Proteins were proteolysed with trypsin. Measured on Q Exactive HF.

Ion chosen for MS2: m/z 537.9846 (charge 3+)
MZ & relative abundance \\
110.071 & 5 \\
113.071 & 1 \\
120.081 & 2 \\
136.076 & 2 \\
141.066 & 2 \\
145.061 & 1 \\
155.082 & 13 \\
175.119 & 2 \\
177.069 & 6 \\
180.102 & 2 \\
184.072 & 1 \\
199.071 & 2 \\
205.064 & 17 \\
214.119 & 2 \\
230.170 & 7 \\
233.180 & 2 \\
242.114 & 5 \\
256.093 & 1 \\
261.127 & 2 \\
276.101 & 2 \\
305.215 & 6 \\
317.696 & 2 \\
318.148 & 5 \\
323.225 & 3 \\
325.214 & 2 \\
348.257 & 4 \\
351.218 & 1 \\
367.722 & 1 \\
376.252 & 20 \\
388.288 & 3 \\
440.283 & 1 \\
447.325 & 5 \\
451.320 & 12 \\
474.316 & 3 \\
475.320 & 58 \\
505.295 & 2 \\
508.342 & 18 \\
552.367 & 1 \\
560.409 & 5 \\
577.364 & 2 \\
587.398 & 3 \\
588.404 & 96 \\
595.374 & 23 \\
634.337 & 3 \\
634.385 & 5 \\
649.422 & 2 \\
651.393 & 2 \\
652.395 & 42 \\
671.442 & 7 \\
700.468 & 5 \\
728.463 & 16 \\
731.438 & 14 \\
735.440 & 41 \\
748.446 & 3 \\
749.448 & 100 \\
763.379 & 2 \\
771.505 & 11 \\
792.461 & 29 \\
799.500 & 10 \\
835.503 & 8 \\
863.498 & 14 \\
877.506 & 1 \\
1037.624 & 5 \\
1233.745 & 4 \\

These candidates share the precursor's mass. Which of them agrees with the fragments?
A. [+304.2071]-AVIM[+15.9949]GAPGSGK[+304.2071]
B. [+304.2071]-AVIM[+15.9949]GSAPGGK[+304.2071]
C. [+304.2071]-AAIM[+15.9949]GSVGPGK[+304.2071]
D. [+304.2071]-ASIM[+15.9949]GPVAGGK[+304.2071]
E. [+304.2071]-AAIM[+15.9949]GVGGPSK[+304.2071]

Option A, [+304.2071]-AVIM[+15.9949]GAPGSGK[+304.2071]. A count of matched b and y ions gives 12 for A, 8 for B, 3 for C, 3 for D and 4 for E.

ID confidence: confident
Peak assignments:
749.448	y5
588.404	b3
475.320	b2
652.395	y4
735.440	b4
792.461	b5
595.374	y3
376.252	b1
508.342	y2
205.064	int. M[+15.9949]G
728.463	b5-CH4SO
863.498	b6
731.438	y5-H2O
155.082	int. PG
451.320	y1
799.500	b6-CH4SO
835.503	a6
671.442	b4-CH4SO
177.069	int. M[+15.9949]G-CO
305.215	cleaved tag
560.409	a3
447.325	a2
318.148	int. IM[+15.9949]G
634.385	y4-H2O
242.114	int. PGS
348.257	a1
261.127	int. IM[+15.9949]
317.696	y4-H2O^2
577.364	y3-H2O
276.101	int. M[+15.9949]GA
877.506	y7
145.061	int. GS